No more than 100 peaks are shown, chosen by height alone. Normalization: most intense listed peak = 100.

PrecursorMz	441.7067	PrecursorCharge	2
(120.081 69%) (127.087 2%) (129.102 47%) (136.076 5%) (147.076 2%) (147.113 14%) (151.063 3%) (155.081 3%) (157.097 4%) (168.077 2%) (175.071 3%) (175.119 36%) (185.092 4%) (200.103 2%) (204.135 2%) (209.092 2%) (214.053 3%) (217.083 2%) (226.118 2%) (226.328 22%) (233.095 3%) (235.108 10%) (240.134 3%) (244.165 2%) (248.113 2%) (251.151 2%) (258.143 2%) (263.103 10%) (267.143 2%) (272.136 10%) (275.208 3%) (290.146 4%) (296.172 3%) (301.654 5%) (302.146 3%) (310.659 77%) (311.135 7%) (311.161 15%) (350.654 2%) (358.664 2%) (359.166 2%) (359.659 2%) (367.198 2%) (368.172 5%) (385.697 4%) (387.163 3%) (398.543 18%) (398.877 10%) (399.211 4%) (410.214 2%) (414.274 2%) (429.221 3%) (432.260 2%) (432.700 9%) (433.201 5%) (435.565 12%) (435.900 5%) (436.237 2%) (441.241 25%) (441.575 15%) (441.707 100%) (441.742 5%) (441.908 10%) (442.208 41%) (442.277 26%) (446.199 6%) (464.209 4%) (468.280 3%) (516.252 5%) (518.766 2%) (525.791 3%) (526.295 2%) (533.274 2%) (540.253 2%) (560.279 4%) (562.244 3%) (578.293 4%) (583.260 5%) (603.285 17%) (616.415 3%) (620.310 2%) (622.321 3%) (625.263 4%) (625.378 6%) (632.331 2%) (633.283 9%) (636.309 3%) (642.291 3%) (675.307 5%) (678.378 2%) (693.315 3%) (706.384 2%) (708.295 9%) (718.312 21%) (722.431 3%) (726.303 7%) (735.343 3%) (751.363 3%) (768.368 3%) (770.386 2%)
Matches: {"FDSSRDR": "probable, 85%"}
PTMs: none
Elemental formula: C35H55N13O14
Theoretical neutral mass: 881.3991 Da
Explained intensity: 55%
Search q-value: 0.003
Observed mass: 881.399 Da
Fragment ions:
Imm-F 120.081
internal-SS-CO 147.076
internal-SS 175.071
y1 175.119
a2 235.108
b2 263.103
y4²⁺ 267.143
y2-H2O 272.136
y2 290.146
y5-H2O²⁺ 301.654
y5-NH3²⁺ 302.146
y5²⁺ 310.659
y5²⁺ isotope 311.161
y6-H2O²⁺ 359.166
y6-NH3²⁺ 359.659
y6²⁺ 368.172
y3-NH3 429.221
prec-H2O²⁺ 432.700
prec-H2O²⁺ isotope 433.201
prec²⁺ 441.707
prec²⁺ isotope 442.208
internal-DSSR 446.199
y4-NH3 516.252
y4 533.274
y5-NH3 603.285
y5 620.310
b6 708.295
y6-NH3 718.312
y6 735.343

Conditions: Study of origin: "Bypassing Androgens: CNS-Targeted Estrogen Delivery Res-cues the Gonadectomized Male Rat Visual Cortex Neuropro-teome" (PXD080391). Taxonomy: Rattus norvegicus. Recorded for this sample: strain: Brown Norway; material: visual cortex. Digestion of the proteins employed trypsin. The instrument in this experiment was Orbitrap Exploris 480.